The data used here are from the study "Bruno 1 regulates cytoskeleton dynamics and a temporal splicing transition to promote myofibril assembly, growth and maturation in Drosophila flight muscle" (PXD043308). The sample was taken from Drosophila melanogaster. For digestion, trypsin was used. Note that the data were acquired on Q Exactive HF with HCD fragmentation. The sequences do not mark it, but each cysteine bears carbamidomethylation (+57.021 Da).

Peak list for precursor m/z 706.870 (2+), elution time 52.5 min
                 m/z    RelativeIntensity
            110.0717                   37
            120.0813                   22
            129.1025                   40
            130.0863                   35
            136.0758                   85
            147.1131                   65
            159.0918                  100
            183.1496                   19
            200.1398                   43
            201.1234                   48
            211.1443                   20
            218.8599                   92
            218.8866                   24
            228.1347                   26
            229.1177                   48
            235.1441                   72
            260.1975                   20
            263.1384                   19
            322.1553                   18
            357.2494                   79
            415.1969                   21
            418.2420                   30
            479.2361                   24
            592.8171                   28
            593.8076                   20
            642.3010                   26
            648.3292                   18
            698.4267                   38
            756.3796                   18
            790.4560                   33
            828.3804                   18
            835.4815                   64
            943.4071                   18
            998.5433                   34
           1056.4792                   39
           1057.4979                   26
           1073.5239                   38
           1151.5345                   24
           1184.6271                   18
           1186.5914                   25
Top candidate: VEWYHNNLPLK
Confidence in the match: near certain, 99%
PTMs: none
Theoretical neutral mass: 1411.7248 Da
Matched intensity: 68%
Backbone bonds with an ion: 8 of 10
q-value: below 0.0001
Protein's organism: Drosophila melanogaster
Order not shown by the fragments: V1-E2
Annotation: 147.1131: y1, 260.1975: y2, 357.2494: y3, 698.4267: y6, 835.4815: y7, 418.2420: y7²⁺, 998.5433: y8, 1184.6271: y9, 592.8171: y9²⁺, 229.1177: b2, 415.1969: b3, 943.4071: b7, 1056.4792: b8, 129.1025: y1-H2O, 130.0863: y1-NH3, 648.3292: y10-H2O²⁺, 201.1234: a2, 183.1496: int LP-CO, 200.1398: int NL-CO, 211.1443: int LP, 228.1347: int NL, 479.2361: int HNNL, 110.0717: immonium H, 136.0758: immonium Y, 159.0918: immonium W